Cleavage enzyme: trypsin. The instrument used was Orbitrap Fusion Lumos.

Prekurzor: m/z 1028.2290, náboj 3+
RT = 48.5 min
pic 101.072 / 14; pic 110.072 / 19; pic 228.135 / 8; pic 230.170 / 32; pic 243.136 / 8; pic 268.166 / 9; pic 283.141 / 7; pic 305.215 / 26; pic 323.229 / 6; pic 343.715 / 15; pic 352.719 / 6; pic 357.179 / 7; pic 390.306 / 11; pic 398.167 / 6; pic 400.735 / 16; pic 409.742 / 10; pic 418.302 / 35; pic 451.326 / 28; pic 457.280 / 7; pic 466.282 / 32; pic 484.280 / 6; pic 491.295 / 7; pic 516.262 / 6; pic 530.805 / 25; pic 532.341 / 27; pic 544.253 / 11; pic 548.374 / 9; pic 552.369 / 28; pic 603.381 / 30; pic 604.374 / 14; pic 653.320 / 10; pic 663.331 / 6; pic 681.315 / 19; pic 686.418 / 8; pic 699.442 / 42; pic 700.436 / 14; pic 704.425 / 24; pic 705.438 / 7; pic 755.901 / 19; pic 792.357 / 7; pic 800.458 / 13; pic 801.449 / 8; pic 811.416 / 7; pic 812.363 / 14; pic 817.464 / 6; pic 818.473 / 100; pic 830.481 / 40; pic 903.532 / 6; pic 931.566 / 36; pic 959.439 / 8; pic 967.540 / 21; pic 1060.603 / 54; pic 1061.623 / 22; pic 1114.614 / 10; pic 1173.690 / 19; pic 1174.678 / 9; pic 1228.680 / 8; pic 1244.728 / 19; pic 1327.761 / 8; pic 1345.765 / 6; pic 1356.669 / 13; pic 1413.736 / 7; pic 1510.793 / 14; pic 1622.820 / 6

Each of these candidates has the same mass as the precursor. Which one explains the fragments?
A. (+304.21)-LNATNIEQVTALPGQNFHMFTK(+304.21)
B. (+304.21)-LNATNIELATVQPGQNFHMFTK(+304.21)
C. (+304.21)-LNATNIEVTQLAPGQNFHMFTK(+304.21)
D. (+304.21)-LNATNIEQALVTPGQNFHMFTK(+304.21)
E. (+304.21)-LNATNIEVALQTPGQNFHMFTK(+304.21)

(B)
Looking at matched b and y ions, we get 17 for A, 20 for B, 17 for C, 17 for D and 17 for E.

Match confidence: 0.99
Peak labels: {"Imm-Q": 101.072, "Imm-H": 110.072, "int(NI)": 228.135, "int(IE)": 243.136, "int(QPG)": 283.141, "cleaved tag": 305.215, "int(NIE)": 357.179, "a1": 390.306, "b1": 418.302, "y1": 451.326, "y5++": 484.280, "b2": 532.341, "int(PGQNF)": 544.253, "y2": 552.369, "b3": 603.381, "int(PGQNFH)": 681.315, "b4-H2O": 686.418, "y3": 699.442, "b4": 704.425, "y10++": 755.901, "b5-H2O": 800.458, "b5-NH3": 801.449, "y11-NH3++": 811.416, "b5": 818.473, "y4": 830.481, "b6": 931.566, "y5": 967.540, "b7": 1060.603, "y6": 1114.614, "b8": 1173.690, "b9": 1244.728, "b10-H2O": 1327.761, "b10": 1345.765, "y9": 1413.736, "y10": 1510.793}